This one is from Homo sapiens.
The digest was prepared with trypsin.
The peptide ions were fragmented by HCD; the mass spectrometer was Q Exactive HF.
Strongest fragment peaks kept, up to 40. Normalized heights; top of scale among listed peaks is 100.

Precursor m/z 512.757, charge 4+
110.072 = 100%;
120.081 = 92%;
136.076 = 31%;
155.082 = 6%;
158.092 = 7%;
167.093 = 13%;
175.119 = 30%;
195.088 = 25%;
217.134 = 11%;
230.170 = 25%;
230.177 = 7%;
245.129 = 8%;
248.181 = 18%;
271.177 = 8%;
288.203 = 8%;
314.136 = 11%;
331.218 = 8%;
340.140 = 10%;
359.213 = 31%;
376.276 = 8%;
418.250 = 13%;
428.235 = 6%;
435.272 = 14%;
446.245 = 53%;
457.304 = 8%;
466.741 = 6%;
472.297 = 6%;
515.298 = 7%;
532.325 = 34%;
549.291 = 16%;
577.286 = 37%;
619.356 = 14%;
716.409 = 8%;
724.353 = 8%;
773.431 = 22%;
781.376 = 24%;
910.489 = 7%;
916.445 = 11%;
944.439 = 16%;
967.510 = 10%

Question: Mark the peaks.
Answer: y1 +R = 175.119 | y2 +L = 288.203 | y3 +F = 435.272 | y4 +P = 532.325 | y5 +S = 619.356 | y6 +P = 716.409 | y7 +G = 773.431 | y8 +H = 910.489 | y9 +G = 967.510 | b1 +(+229.16)-E = 359.213 | b2 +S = 446.245 | b3 +M = 577.286 | b4 +F = 724.353 | b5 +G = 781.376 | b6 +Y = 944.439 | y1-NH3 = 158.092 | y2-NH3 = 271.177 | y4-NH3 = 515.298 | b2-H2O = 428.235 | a1 = 331.218 | a2 = 418.250 | a3 = 549.291 | a6 = 916.445 | int. GP = 155.082 | int. HG-CO = 167.093 | int. HG = 195.088 | int. PF-CO = 217.134 | int. PF = 245.129 | immonium H = 110.072 | immonium F = 120.081 | immonium Y = 136.076 | whole tag = 230.170

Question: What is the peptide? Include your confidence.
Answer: (+229.16)-ESMFGYHGHGPSPFLR (99%)

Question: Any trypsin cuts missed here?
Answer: It has none.

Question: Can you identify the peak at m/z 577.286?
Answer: m/z: 577.286 | Ion: b3 | Description: the first 3 residues (ESM), charge 1+

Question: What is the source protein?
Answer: DNA polymerase delta catalytic subunit (POLD1, P28340), residues 196 to 211.

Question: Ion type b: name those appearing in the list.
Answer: b1, b2, b3, b4, b5 and b6.